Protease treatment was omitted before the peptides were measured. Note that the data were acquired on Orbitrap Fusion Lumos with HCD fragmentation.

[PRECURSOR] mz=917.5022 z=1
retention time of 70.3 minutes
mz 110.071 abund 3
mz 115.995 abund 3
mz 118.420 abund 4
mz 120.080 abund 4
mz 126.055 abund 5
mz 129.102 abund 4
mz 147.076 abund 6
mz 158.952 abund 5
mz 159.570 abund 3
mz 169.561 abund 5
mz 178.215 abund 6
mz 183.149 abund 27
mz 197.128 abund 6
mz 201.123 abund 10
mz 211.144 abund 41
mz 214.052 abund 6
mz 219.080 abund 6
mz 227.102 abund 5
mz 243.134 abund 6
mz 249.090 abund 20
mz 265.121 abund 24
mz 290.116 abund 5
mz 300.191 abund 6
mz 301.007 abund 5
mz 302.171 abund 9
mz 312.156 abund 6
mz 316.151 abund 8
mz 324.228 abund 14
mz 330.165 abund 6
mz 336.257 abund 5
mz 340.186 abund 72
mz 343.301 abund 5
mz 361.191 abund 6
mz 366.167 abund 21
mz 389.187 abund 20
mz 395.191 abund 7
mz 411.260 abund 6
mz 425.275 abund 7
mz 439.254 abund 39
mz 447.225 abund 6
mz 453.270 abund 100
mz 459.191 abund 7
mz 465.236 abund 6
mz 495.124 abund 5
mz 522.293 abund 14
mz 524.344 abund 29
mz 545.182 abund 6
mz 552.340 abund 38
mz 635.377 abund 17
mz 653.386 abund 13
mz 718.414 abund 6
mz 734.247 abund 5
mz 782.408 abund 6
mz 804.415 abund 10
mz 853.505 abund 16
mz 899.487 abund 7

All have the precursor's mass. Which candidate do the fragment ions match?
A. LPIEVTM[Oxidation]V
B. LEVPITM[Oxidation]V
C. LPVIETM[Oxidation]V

Option A: LPIEVTM[Oxidation]V. Matched ions (b and y): 9 for A, 7 for B and 6 for C.

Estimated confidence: firm, 99%
Peak identities: a2+ = 183.149 | y2-CH4SO+ = 201.123 | b2+ = 211.144 | int(IE) = 243.134 | int(TM[Oxidation]) = 249.090 | y2+ = 265.121 | y3-CH4SO+ = 302.171 | int(EVT-H2O) = 312.156 | b3+ = 324.228 | int(EVT) = 330.165 | int(PIE) = 340.186 | y3+ = 366.167 | a4+ = 425.275 | int(PIEV) = 439.254 | y4-H2O+ = 447.225 | b4+ = 453.270 | y4+ = 465.236 | a5+ = 524.344 | b5+ = 552.340 | b6-H2O+ = 635.377 | b6+ = 653.386 | b7-H2O+ = 782.408 | y7+ = 804.415 | prec-CH4SO+ = 853.505 | prec-H2O+ = 899.487